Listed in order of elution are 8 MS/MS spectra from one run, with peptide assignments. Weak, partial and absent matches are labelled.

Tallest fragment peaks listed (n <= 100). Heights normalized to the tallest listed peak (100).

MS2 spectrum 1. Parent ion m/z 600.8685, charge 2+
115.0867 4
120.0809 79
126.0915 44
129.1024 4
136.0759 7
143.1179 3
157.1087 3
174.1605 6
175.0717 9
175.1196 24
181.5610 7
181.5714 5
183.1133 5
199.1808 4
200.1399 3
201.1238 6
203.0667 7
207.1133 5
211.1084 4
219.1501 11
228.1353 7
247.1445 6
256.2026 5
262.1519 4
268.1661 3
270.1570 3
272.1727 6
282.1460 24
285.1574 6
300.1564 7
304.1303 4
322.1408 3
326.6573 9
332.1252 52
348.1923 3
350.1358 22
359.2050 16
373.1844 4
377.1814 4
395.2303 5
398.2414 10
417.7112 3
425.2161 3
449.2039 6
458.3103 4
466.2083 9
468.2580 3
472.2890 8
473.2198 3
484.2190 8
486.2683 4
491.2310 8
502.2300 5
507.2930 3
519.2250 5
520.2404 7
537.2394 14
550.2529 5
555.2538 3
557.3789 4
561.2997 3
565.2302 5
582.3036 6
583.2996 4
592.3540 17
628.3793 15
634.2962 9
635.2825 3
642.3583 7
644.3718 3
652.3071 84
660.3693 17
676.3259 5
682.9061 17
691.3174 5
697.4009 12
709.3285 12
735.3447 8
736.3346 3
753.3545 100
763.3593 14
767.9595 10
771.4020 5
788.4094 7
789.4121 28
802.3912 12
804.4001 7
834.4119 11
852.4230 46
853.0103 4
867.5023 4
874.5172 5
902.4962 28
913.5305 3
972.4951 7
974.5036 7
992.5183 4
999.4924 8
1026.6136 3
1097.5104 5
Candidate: unidentified
Measured neutral mass: 1199.722 Da

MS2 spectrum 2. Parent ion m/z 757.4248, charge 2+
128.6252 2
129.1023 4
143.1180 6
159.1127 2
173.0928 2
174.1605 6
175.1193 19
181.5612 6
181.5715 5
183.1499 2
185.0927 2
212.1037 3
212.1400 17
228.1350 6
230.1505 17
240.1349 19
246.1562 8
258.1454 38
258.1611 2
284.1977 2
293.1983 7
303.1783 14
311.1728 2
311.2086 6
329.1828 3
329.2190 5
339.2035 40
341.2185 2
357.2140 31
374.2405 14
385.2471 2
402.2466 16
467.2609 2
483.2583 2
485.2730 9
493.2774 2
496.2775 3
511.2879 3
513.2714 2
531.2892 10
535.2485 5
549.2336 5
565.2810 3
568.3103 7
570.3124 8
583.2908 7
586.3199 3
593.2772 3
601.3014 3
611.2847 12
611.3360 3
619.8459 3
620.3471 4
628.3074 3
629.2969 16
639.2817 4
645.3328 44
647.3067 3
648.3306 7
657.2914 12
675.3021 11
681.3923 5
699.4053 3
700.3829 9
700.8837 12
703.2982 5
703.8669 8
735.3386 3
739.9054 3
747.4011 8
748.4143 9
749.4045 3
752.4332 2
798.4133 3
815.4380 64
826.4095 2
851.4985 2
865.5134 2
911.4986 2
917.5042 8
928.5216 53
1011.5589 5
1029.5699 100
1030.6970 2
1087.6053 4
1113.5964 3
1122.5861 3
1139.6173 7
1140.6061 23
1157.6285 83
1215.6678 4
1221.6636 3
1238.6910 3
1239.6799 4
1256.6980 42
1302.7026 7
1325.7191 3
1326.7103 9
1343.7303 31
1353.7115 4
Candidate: K(+42.01)SVQTLK(+42.01)NEVQR (prob. 0.90)
Precursor error: +6.0 ppm | Species: Saccharomyces cerevisiae | Measured neutral mass: 1512.835 Da
Marked peaks: a1 143.1180, y1 175.1193, internal-VQ 228.1350, a2 230.1505, b2-H2O 240.1349, b2 258.1454, internal-LK(+42.01) 284.1977, y2 303.1783, internal-VQT-H2O 311.1728, internal-VQT 329.1828, a3 329.2190, b3-H2O 339.2035, b3 357.2140, internal-TLK(+42.01) 385.2471, y3 402.2466, b4-H2O 467.2609, b4 485.2730, internal-K(+42.01)NEV 513.2714, y4 531.2892, b5-H2O 568.3103, y9-H2O^2 570.3124, b5 586.3199, y10-H2O^2 619.8459, y10-H2O^2 M+1 620.3471, y5-NH3 628.3074, y5 645.3328, b6-H2O 681.3923, b6 699.4053, parent-H2O^2 748.4143, y6-NH3 798.4133, y6 815.4380, b7-H2O 851.4985, y7-NH3 911.4986, y7 928.5216, y8-H2O 1011.5589, y8 1029.5699, y9-H2O 1139.6173, y9-NH3 1140.6061, y9 1157.6285, y10-H2O 1238.6910, y10-NH3 1239.6799, y10 1256.6980, y11-H2O 1325.7191, y11-NH3 1326.7103, y11 1343.7303

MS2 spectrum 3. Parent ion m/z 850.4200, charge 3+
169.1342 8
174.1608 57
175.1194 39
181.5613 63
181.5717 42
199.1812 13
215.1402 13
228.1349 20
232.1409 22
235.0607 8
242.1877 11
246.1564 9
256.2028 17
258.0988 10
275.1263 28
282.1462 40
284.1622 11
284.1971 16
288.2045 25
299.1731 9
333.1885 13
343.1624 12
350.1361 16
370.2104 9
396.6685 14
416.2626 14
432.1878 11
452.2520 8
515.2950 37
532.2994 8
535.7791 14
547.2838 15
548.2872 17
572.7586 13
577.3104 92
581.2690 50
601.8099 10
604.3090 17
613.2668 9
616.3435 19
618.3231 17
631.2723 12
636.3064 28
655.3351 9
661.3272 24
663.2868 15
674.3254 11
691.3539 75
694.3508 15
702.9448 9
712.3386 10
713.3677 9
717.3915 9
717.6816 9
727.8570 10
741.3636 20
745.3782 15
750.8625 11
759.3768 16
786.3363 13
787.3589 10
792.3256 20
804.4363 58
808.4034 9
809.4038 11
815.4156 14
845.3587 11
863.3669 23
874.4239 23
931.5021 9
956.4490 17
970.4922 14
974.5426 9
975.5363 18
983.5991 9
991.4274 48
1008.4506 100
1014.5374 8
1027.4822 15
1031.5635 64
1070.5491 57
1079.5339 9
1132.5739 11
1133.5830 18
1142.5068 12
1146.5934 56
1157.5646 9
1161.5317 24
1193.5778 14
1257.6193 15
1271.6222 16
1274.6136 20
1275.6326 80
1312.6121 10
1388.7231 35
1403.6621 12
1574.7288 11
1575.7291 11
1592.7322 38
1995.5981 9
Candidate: HHTSAEEAQK(+42.01)LEDGK(+42.01)INPFTGR (prob. 0.90)
Precursor error: +3.0 ppm | Species: Saccharomyces cerevisiae | Measured neutral mass: 2548.238 Da
Marked peaks: y1 175.1194, internal-GK(+42.01) 228.1349, y2 232.1409, internal-K(+42.01)L-CO 256.2028, b2 275.1263, internal-K(+42.01)L 284.1971, internal-QK(+42.01) 299.1731, y3 333.1885, internal-DGK(+42.01) 343.1624, internal-AQK(+42.01) 370.2104, b7^2 396.6685, b8^2 432.1878, b10-NH3^2 572.7586, y5 577.3104, b10^2 581.2690, b6 663.2868, y6-NH3 674.3254, y6 691.3539, b7 792.3256, y7 804.4363, b8-H2O 845.3587, b8 863.3669, y8 974.5426, b9 991.4274, y9-NH3 1014.5374, y9 1031.5635, y10 1146.5934, b10 1161.5317, y11-H2O 1257.6193, b11 1274.6136, y11 1275.6326, y12 1388.7231, b12 1403.6621

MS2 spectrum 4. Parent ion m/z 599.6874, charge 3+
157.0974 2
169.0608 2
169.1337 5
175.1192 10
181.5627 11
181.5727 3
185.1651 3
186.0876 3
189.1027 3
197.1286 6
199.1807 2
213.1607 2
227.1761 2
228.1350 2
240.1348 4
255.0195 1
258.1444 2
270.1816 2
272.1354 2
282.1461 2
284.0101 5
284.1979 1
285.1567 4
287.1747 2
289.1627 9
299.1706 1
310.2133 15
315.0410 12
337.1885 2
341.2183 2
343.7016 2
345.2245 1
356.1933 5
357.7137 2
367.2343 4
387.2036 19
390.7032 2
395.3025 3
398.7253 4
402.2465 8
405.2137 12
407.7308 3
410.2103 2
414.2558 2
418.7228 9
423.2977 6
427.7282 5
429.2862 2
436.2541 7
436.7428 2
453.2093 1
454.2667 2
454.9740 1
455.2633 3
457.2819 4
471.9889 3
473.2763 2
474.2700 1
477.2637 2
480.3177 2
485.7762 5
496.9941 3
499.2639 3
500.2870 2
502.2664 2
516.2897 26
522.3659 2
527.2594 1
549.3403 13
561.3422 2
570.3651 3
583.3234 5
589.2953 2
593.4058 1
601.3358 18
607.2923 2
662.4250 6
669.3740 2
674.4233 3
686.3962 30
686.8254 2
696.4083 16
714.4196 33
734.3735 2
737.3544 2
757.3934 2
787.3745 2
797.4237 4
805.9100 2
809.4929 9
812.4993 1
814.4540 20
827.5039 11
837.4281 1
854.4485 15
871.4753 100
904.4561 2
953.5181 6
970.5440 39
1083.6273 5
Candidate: FSK(+42.01)PVLIVGQK(+42.01)NLNR (prob. 0.90)
Precursor error: +5.3 ppm | Species: Saccharomyces cerevisiae | Measured neutral mass: 1796.040 Da
Marked peaks: internal-VG 157.0974, internal-PV-CO 169.1337, y1 175.1192, internal-VL-CO 185.1651, internal-GQ 186.0876, internal-PV 197.1286, internal-LI-CO 199.1807, internal-VL 213.1607, internal-LI 227.1761, internal-NL 228.1350, internal-SK(+42.01)-H2O 240.1348, internal-SK(+42.01) 258.1444, internal-IVG 270.1816, y2-NH3 272.1354, internal-K(+42.01)N 285.1567, y2 289.1627, internal-QK(+42.01) 299.1706, internal-PVL 310.2133, y5^2 343.7016, internal-GQK(+42.01) 356.1933, b6^2 357.7137, internal-K(+42.01)PV 367.2343, b3-H2O 387.2036, y3 402.2465, b3 405.2137, y6^2 407.7308, b7^2 414.2558, internal-PVLI 423.2977, y7-NH3^2 427.7282, internal-SK(+42.01)PV 454.2667, internal-VGQK(+42.01) 455.2633, a4 474.2700, y8-NH3^2 477.2637, internal-K(+42.01)PVL 480.3177, y8^2 485.7762, y4-NH3 499.2639, b4 502.2664, y4 516.2897, internal-PVLIV 522.3659, b5-H2O 583.3234, b5 601.3358, y5-NH3 669.3740, y5 686.3962, b6-H2O 696.4083, b6 714.4196, y6-NH3 797.4237, b7-H2O 809.4929, y6 814.4540, b7 827.5039, y7-NH3 854.4485, y7 871.4753, y8-NH3 953.5181, y8 970.5440, y9 1083.6273

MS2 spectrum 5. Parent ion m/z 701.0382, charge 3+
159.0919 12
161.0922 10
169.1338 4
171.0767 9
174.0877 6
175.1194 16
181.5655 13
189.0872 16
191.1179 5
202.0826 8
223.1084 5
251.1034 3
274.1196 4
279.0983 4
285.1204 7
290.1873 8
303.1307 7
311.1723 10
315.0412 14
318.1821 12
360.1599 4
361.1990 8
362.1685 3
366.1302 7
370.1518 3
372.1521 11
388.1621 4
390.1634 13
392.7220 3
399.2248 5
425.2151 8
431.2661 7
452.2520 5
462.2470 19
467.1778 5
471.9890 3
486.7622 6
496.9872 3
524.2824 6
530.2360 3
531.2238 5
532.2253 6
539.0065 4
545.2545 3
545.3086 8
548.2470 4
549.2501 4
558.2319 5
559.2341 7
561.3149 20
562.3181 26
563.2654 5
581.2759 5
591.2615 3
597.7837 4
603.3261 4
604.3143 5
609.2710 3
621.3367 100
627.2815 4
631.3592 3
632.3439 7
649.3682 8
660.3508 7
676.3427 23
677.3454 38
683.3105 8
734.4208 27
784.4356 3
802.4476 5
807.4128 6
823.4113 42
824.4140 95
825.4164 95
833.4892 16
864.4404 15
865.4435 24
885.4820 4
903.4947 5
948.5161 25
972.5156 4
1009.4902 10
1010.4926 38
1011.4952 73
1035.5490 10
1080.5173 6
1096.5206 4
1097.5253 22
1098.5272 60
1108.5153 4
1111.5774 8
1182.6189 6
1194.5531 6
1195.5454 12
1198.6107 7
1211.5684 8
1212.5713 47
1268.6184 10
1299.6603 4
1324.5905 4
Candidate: K(+42.01)FLNSK(+42.01)TSYDVLPVSYR (prob. 0.90)
Precursor error: +1.7 ppm | Species: Saccharomyces cerevisiae | Measured neutral mass: 2100.093 Da
Marked peaks: y1 175.1194, a2 290.1873, y5^2 311.1723, b2 318.1821, internal-SYD 366.1302, b6-H2O^2 392.7220, y3 425.2151, b3 431.2661, b7^2 452.2520, internal-TSYD 467.1778, b8-H2O^2 486.7622, y4 524.2824, b4 545.3086, y5-H2O 603.3261, y5-NH3 604.3143, y5 621.3367, b5 632.3439, y6 734.4208, b6-H2O 784.4356, b6 802.4476, y7 833.4892, b7-H2O 885.4820, b7 903.4947, y8 948.5161, b8-H2O 972.5156, y9 1111.5774, y10 1198.6107, b10 1268.6184, y11 1299.6603

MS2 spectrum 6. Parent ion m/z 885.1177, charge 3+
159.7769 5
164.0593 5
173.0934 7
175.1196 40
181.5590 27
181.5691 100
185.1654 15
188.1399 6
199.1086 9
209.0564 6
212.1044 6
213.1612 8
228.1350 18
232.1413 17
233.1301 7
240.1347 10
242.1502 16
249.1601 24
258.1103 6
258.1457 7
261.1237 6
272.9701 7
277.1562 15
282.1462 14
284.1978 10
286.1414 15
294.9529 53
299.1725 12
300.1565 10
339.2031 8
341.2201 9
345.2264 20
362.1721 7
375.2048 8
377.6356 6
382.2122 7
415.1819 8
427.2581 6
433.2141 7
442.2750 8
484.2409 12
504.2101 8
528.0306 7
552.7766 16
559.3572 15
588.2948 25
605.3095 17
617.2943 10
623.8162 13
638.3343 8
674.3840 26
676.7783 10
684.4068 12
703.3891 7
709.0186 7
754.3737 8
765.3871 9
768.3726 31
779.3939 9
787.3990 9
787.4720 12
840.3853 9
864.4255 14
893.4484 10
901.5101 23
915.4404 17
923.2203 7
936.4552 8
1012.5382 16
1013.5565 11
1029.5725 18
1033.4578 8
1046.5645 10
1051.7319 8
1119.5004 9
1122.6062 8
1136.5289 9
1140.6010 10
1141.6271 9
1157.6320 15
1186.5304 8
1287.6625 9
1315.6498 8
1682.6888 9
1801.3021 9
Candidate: IYINNFM(+15.99)DK(+42.01)EK(+42.01)QQNIDTLLGR (prob. 0.90)
Precursor error: +3.6 ppm | Species: Saccharomyces cerevisiae | Measured neutral mass: 2652.331 Da
Marked peaks: y1 175.1196, y2 232.1413, a2 249.1601, b2 277.1562, internal-LLG 284.1978, y3 345.2264, internal-DK(+42.01)E 415.1819, y5 559.3572, y6 674.3840, b6 765.3871, y7 787.4720, y8 901.5101, y15-NH3^2 936.4552, y9-NH3 1012.5382, y9 1029.5725, y10-NH3 1140.6010, y10 1157.6320

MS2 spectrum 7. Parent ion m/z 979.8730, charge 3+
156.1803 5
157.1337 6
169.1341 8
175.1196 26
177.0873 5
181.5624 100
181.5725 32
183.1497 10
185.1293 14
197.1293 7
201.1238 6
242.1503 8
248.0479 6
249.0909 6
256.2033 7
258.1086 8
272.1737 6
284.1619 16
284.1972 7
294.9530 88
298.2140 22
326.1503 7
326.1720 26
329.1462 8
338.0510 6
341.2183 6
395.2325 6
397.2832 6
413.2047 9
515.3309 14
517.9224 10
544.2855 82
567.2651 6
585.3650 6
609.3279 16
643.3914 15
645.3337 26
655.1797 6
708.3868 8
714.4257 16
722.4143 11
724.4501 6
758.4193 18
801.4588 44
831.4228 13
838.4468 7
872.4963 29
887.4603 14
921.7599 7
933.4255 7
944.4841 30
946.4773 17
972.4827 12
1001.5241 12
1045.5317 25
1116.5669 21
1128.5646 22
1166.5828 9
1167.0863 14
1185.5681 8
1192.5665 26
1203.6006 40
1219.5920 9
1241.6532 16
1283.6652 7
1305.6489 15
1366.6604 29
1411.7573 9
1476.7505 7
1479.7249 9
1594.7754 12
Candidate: IALVGPNGVGK(+42.01)STLLK(+42.01)IM(+15.99)TGELTPQSGR (prob. 0.40)
Measured neutral mass: 2936.597 Da
Marked peaks: a2 157.1337, y1 175.1196, b2 185.1293, internal-ALV 284.1972, b3 298.2140, internal-ALVG 341.2183, b4 397.2832, y5 544.2855, y6 645.3337, y7 758.4193, y8 887.4603, y9 944.4841, y10 1045.5317, y11-CH4SO 1128.5646, y11 1192.5665, y12-CH4SO 1241.6532, y12 1305.6489, y13-CH4SO 1411.7573

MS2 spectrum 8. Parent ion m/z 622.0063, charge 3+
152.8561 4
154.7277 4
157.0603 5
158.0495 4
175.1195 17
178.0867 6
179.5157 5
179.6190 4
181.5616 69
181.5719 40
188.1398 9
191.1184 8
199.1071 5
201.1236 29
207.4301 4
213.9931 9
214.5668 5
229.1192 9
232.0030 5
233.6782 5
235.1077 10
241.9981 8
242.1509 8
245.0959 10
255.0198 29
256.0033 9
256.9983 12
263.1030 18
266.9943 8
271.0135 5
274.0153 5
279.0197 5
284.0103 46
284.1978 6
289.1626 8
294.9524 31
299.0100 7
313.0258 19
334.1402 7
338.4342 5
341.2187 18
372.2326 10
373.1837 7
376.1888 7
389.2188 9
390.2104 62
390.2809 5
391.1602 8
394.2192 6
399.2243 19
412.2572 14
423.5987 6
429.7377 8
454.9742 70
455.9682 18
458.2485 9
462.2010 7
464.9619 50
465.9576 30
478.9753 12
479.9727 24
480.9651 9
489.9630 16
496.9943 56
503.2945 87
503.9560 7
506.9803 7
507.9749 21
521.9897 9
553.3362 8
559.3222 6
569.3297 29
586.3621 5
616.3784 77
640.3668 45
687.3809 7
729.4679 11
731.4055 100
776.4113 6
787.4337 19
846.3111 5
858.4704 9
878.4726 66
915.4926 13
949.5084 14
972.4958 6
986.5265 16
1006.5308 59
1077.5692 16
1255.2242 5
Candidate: DIK(+42.01)K(+42.01)AFAGAFDLLTNR (prob. 0.85)
Precursor error: +4.3 ppm | Species: Saccharomyces cerevisiae | Measured neutral mass: 1862.997 Da
Marked peaks: y1 175.1195, a2 201.1236, b2 229.1192, internal-FD-CO 235.1077, internal-K(+42.01)A 242.1509, internal-FD 263.1030, internal-IK(+42.01) 284.1978, y2 289.1626, internal-AFD 334.1402, internal-K(+42.01)K(+42.01) 341.2187, y3-NH3 373.1837, internal-FDL 376.1888, internal-K(+42.01)AF 389.2188, y3 390.2104, internal-GAFD 391.1602, b6^2 394.2192, b3 399.2243, internal-K(+42.01)K(+42.01)A 412.2572, b7^2 429.7377, b8^2 458.2485, y4 503.2945, internal-K(+42.01)K(+42.01)AF 559.3222, b4 569.3297, y5 616.3784, b5 640.3668, y6 731.4055, b6 787.4337, b7 858.4704, y7 878.4726, b8 915.4926, y8 949.5084, b9 986.5265, y9 1006.5308, y10 1077.5692

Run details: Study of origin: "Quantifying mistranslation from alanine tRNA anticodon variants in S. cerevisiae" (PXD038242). The origin of the sample is Saccharomyces cerevisiae. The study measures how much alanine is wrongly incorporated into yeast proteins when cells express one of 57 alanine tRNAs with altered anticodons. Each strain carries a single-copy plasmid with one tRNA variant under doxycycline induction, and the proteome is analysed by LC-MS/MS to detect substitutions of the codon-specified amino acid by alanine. Sample conditions: material: cells; medium: medium lacking leucine and uracil. Digestion of the proteins employed trypsin. Spectra from Orbitrap Eclipse, fragmentation method HCD.